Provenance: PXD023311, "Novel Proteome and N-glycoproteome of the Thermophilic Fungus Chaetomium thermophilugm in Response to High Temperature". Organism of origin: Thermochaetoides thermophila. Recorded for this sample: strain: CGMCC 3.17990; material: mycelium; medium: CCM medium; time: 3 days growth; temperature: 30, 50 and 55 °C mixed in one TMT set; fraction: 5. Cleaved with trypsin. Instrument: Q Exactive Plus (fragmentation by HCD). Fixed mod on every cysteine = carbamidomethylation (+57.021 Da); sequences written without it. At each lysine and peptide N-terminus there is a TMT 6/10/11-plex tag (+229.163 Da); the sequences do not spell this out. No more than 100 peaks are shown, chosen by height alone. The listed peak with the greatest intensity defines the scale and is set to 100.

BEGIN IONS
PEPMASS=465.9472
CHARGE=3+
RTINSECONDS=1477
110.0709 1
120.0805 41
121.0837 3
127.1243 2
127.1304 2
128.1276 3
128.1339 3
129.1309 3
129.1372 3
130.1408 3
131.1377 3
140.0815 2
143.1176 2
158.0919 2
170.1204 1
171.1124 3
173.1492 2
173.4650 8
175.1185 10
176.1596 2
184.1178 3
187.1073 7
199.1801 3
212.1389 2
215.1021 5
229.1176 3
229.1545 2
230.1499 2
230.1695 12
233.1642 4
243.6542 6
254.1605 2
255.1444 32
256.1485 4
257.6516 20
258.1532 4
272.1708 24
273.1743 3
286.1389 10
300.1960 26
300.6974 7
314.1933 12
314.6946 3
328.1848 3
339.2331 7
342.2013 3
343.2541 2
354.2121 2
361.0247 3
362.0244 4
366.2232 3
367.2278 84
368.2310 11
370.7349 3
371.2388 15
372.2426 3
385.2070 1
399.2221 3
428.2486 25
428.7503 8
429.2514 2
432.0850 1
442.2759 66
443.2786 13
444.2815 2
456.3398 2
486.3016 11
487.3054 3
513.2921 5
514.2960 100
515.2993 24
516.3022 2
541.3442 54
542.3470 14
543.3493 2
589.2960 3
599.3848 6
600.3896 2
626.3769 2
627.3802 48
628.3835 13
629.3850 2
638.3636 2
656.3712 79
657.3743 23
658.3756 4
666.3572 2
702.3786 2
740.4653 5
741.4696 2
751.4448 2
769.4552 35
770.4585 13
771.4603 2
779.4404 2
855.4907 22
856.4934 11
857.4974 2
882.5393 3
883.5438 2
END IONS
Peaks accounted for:
- 175.12: y(1) +R
- 272.17: y(2) +P
- 371.24: y(3) +V
- 442.28: y(4) +A
- 541.34: y(5) +V
- 656.37: y(6) +D
- 769.46: y(7) +L
- 882.54: y(8) +L
- 367.23: b(1) +H
- 184.12: b(1)++
- 514.30: b(2) +F
- 257.65: b(2)++
- 627.38: b(3) +L
- 314.19: b(3)++
- 740.47: b(4) +L
- 370.73: b(4)++
- 855.49: b(5) +D
- 428.25: b(5)++
- 158.09: y(1)-NH3
- 254.16: y(2)-H2O
- 255.14: y(2)-NH3
- 354.21: y(3)-NH3
- 638.36: y(6)-H2O
- 751.44: y(7)-H2O
- 339.23: a(1)
- 486.30: a(2)
- 599.38: a(3)
- 143.12: int VA-CO
- 171.11: int VA
- 187.11: int DV-CO
- 215.10: int DV
- 229.12: int LD
- 286.14: int DVA
- 328.18: int LDV
- 342.20: int LLD
- 385.21: int DVAV
- 399.22: int LDVA
- 110.07: immonium H
- 120.08: immonium F
- 230.17: tag ion
- 127.12: tag reporter
- 127.13: tag reporter
- 128.13: tag reporter
- 128.13: tag reporter
- 129.13: tag reporter
- 129.14: tag reporter
- 130.14: tag reporter
- 131.14: tag reporter
- 121.08: immonium F M+1
- 256.15: y(2)-NH3 M+1
- 258.15: b(2)++ M+1
- 273.17: y(2) M+1
- 314.69: b(3)++ M+1
- 368.23: b(1) M+1
- 372.24: y(3) M+1
- 428.75: b(5)++ M+1
- 429.25: b(5)++ M+2
- 443.28: y(4) M+1
- 444.28: y(4) M+2
- 487.31: a(2) M+1
- 515.30: b(2) M+1
- 516.30: b(2) M+2
- 542.35: y(5) M+1
- 543.35: y(5) M+2
- 600.39: a(3) M+1
- 628.38: b(3) M+1
- 629.39: b(3) M+2
- 657.37: y(6) M+1
- 658.38: y(6) M+2
- 741.47: b(4) M+1
- 770.46: y(7) M+1
- 771.46: y(7) M+2
- 856.49: b(5) M+1
- 857.50: b(5) M+2
- 883.54: y(8) M+1
Assignment: HFLLDVAVPR, probability 0.99
Modified residues: only the fixed ones | Monoisotopic mass: 1394.8237 Da | Intensity explained: 91% | From protein: Peptidase S54 rhomboid domain-containing protein (CTHT_0060150, G0SEY6) | Location: 403-412 | Taxon: Chaetomium thermophilum | Order not fixed by the main ion series: none